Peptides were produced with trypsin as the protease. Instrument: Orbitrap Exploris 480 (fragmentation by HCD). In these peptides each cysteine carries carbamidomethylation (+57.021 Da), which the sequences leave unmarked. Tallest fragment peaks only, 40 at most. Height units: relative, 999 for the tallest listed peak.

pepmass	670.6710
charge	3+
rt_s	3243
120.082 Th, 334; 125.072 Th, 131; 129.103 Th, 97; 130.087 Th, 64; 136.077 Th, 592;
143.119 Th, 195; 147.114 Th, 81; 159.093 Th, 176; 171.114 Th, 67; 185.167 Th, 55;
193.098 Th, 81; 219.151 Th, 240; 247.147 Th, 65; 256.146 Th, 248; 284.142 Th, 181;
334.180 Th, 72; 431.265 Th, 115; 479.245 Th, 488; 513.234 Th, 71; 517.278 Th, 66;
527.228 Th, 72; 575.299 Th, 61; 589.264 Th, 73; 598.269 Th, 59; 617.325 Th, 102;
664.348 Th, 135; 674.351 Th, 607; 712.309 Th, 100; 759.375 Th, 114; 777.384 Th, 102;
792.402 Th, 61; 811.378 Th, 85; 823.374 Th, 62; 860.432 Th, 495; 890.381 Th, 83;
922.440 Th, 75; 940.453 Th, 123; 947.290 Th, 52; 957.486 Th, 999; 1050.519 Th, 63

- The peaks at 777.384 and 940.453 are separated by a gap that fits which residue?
  The residue mass of tyrosine (Y) is 163.063, which matches the gap of 163.069.

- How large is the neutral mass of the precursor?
  With 1.00728 as the proton mass, (m/z − 1.00728) × 3 = 2008.991 Da.

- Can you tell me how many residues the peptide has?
  It contains 19 residues.

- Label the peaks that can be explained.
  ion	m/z
y9	957.486
y7	674.351
imm. Y	136.077
y8	860.432
y9++	479.245
imm. F	120.082
int. PW-CO	256.146
a2	219.151
int. GL-CO	143.119
int. PW	284.142
imm. W	159.093
b9	940.453
y4	431.265
b8-H2O	759.375
y6	617.325
b8	777.384
y1-H2O	129.103
y1	147.114
b9-H2O	922.440
b6-H2O	589.264
b3	334.180
int. PWGGE	527.228
int. GL	171.114
b2	247.147
y1-NH3	130.087
int. PWGGEA	598.269

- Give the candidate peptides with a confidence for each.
  FVSSEGLGYIPWGGEANVK [0.99]

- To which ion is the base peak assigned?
  m/z 957.486 is due to y9, that is, the last 9 residues (PWGGEANVK), charge 1+.